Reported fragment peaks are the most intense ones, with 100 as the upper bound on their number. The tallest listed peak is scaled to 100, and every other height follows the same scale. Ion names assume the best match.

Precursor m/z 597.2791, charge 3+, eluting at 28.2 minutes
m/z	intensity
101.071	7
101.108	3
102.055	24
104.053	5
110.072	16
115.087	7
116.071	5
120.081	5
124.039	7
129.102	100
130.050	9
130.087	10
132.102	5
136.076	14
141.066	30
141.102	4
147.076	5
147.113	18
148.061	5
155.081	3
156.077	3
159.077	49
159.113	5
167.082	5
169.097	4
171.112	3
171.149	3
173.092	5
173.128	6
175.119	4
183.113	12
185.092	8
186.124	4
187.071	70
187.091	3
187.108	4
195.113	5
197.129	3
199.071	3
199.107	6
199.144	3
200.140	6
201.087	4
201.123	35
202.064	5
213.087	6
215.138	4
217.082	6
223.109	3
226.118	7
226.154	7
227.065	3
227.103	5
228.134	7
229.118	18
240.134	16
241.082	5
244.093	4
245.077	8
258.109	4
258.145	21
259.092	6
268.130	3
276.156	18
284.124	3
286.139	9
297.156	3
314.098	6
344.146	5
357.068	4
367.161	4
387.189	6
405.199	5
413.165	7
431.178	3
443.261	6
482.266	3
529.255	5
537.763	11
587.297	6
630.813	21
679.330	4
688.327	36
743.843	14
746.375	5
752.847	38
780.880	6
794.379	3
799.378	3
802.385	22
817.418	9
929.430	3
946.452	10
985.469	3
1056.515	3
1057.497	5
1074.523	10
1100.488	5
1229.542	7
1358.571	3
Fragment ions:
m/z 147.113: y1 +K
m/z 276.156: y2 +E
m/z 405.199: y3 +E
m/z 746.375: y6 +RNA
m/z 817.418: y7 +A
m/z 946.452: y8 +E
m/z 1074.523: y9 +Q
m/z 537.763: y9++
m/z 587.297: y10++ +V
m/z 630.813: y11++ +S
m/z 688.327: y12++ +D
m/z 752.847: y13++ +E
m/z 802.385: y14++ +V
m/z 187.071: b2 +GE
m/z 286.139: b3 +V
m/z 129.102: y1-H2O
m/z 130.087: y1-NH3
m/z 387.189: y3-H2O
m/z 929.430: y8-NH3
m/z 1056.515: y9-H2O
m/z 1057.497: y9-NH3
m/z 743.843: y13-H2O++
m/z 268.130: b3-H2O
m/z 159.077: a2
m/z 258.145: a3
m/z 159.113: int. SV-CO
m/z 169.097: int. SV-H2O
m/z 173.092: int. EA-CO
m/z 187.108: int. SV
m/z 200.140: int. VQ-CO
m/z 201.087: int. EA
m/z 201.123: int. EV-CO
m/z 217.082: int. ED-CO
m/z 227.065: int. ED-H2O
m/z 228.134: int. VQ
m/z 229.118: int. EV
m/z 241.082: int. EE-H2O
m/z 245.077: int. ED
m/z 258.109: int. QE
m/z 259.092: int. EE
m/z 344.146: int. VED
m/z 431.178: int. VEDS
m/z 101.071: immonium Q
m/z 101.108: immonium K
m/z 102.055: immonium E
Possible identities:
1. GEVEDSVQEARNAEEK (0.99)
Chemical formula: C71H116N22O32
Calculated mass: 1788.8126 Da
Matched intensity: 67%
Bond coverage: 12 of 15
Observed mass: 1788.815 Da

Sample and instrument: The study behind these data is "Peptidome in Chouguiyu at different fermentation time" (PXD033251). The sample is from Siniperca chuatsi. Sample details: material: fermented fish (Chouguiyu); treatment: spontaneous fermentation; time: 8 days fermentation; extract: peptide extract (0.01 M HCl, ethanol deproteinised). Enzyme: none (no digestion step). Instrument: Q Exactive HF (fragmentation by HCD).